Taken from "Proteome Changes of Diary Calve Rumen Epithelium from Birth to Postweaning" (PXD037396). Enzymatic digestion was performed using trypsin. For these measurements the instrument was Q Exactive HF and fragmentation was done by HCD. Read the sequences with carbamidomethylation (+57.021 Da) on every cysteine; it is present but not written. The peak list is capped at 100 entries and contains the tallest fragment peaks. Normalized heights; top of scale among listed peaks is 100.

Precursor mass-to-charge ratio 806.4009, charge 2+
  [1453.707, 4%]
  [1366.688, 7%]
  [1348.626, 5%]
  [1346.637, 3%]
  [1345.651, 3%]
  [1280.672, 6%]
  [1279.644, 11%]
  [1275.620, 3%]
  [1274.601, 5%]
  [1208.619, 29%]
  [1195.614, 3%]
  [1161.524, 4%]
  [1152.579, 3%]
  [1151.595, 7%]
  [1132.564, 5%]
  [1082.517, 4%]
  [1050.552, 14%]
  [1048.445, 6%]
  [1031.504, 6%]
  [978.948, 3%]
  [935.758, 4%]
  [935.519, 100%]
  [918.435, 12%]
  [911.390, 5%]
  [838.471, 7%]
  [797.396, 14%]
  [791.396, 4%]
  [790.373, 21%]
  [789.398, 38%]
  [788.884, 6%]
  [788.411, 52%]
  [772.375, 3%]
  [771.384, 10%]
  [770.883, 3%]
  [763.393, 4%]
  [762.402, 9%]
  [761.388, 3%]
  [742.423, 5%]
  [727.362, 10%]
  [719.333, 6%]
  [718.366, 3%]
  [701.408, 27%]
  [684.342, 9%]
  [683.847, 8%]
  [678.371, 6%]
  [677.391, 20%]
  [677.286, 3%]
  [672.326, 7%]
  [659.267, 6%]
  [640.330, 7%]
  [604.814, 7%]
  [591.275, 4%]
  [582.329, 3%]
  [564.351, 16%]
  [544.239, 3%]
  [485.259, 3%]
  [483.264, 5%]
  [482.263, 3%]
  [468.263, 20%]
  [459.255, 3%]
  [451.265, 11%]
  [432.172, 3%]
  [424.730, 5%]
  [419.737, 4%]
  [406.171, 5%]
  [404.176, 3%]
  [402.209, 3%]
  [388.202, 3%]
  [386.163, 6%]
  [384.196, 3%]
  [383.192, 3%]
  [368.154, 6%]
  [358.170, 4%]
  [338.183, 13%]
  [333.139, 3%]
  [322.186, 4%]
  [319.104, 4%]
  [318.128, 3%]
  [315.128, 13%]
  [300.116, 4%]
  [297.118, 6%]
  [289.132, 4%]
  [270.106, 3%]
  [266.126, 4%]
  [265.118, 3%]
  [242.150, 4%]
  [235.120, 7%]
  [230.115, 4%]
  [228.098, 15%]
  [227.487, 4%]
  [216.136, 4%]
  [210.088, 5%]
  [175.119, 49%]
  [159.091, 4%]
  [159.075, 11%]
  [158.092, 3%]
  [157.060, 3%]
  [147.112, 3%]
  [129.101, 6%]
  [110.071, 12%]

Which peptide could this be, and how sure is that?
ASSSAGTDPHHLLYR
How sure: firm

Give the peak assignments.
[(110.071, "Imm-H"), (158.092, "y1-NH3"), (159.075, "b2"), (175.119, "y1"), (228.098, "b3-H2O"), (230.115, "internal AGT"), (235.120, "internal PH"), (315.128, "b4-H2O"), (333.139, "b4"), (338.183, "y2"), (386.163, "b5-H2O"), (404.176, "b5"), (451.265, "y3"), (468.263, "y7 2+"), (485.259, "internal PHHL"), (544.239, "b7-H2O"), (564.351, "y4"), (604.814, "y10 2+"), (640.330, "y11 2+"), (659.267, "b8-H2O"), (677.286, "b8"), (683.847, "y12 2+"), (701.408, "y5"), (718.366, "y13-H2O 2+"), (719.333, "b14 2+"), (727.362, "y13 2+"), (770.883, "y14 2+"), (797.396, "p-H2O 2+"), (838.471, "y6"), (911.390, "b10"), (935.519, "y7"), (1048.445, "b11"), (1050.552, "y8"), (1151.595, "y9"), (1161.524, "b12"), (1208.619, "y10"), (1274.601, "b13"), (1279.644, "y11"), (1366.688, "y12"), (1453.707, "y13")]